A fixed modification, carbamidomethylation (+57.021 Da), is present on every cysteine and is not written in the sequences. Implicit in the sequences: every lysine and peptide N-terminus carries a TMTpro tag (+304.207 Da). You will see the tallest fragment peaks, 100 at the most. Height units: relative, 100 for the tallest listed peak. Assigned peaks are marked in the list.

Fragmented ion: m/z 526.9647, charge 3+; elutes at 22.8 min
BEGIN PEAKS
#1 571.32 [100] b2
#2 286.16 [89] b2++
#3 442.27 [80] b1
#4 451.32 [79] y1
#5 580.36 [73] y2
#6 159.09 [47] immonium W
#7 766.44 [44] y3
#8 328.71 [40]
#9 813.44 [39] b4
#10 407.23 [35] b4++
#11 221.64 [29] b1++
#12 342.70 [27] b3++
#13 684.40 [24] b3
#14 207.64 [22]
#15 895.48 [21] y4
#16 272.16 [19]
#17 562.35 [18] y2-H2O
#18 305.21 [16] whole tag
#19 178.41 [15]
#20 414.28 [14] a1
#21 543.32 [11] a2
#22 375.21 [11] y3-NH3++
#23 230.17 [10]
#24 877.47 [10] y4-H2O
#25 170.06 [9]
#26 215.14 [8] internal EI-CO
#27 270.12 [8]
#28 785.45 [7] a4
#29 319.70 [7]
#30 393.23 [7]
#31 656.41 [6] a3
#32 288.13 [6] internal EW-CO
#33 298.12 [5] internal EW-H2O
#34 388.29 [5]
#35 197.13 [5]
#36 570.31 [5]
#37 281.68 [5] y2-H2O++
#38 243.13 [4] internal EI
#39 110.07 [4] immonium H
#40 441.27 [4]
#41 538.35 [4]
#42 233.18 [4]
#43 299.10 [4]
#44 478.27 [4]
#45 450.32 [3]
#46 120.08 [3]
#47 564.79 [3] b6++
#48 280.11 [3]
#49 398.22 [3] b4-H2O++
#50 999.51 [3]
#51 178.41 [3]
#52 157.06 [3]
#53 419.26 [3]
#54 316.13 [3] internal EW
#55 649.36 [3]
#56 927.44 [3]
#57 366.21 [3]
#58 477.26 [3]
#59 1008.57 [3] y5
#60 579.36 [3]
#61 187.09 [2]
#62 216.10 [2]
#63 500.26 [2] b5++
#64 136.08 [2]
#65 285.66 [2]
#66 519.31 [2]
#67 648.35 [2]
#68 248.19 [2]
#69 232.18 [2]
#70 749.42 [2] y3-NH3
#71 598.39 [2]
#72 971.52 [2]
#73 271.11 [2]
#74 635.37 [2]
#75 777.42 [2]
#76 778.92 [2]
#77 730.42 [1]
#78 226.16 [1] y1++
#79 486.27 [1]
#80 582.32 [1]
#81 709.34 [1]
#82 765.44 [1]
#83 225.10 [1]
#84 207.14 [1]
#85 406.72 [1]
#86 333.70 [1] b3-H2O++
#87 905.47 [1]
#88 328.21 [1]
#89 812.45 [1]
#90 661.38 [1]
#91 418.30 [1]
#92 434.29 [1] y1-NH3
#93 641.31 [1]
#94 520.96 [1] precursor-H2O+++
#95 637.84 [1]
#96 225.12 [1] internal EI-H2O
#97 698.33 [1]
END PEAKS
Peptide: HEIEWEK (confidence 99%)
Calculated mass: 1577.8699 Da | Intensity explained: 77% | Bonds covered: 6 of 6 | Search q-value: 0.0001 | Protein: Zinc finger BED domain-containing protein 5 (ZBED5, Q49AG3) | Protein positions: 331-337

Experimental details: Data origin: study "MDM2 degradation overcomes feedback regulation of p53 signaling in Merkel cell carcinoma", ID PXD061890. The material is from Homo sapiens. Proteins were digested with trypsin. Instrument and fragmentation method: Orbitrap Fusion Lumos, HCD.